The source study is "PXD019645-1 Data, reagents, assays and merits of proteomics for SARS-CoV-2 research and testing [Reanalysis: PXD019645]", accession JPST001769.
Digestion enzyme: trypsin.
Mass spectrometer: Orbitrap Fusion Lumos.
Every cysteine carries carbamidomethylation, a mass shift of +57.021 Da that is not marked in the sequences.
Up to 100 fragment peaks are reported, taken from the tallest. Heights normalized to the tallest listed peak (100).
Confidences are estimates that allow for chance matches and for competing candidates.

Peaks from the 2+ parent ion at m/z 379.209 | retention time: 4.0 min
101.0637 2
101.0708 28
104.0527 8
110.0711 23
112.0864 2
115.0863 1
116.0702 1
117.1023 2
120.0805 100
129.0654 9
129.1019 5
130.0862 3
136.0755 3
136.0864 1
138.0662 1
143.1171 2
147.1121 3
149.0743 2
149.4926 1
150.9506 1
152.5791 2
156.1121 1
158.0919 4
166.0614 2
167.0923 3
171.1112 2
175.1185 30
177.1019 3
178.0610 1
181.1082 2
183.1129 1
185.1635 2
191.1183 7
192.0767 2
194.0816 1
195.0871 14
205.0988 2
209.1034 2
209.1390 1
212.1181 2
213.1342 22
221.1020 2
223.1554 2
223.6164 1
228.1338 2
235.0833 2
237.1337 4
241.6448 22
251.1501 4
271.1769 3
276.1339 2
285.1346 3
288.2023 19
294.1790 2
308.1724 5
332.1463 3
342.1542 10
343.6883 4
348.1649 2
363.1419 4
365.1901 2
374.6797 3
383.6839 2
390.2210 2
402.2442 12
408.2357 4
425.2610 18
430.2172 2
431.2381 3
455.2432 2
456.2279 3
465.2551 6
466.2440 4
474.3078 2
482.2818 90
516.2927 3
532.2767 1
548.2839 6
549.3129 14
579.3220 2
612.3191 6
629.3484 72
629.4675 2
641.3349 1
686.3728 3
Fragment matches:
| m/z | ion |
|---|---|
| 175.1185 | y1 +R |
| 288.2023 | y2 +L |
| 425.2610 | y3 +H |
| 482.2818 | y4 +G |
| 241.6448 | y4++ |
| 629.3484 | y5 +F |
| 129.0654 | b2 +GA |
| 276.1339 | b3 +F |
| 158.0919 | y1-NH3 |
| 271.1769 | y2-NH3 |
| 408.2357 | y3-NH3 |
| 465.2551 | y4-NH3 |
| 612.3191 | y5-NH3 |
| 101.0708 | a2 |
| 167.0923 | internal-GH-CO |
| 177.1019 | internal-FG-CO |
| 195.0871 | internal-GH |
| 205.0988 | internal-FG |
| 223.1554 | internal-HL-CO |
| 251.1501 | internal-HL |
| 308.1724 | internal-GHL |
| 342.1542 | internal-FGH |
| 110.0711 | imm(H) |
| 112.0864 | imm(R-NH3) |
| 120.0805 | imm(F) |
Leading candidate: GAFGHLR 95%
PTMs: none
Calculated mass: 756.4031 Da
Share of listed intensity explained: 72%
Bond coverage: 5 of 6
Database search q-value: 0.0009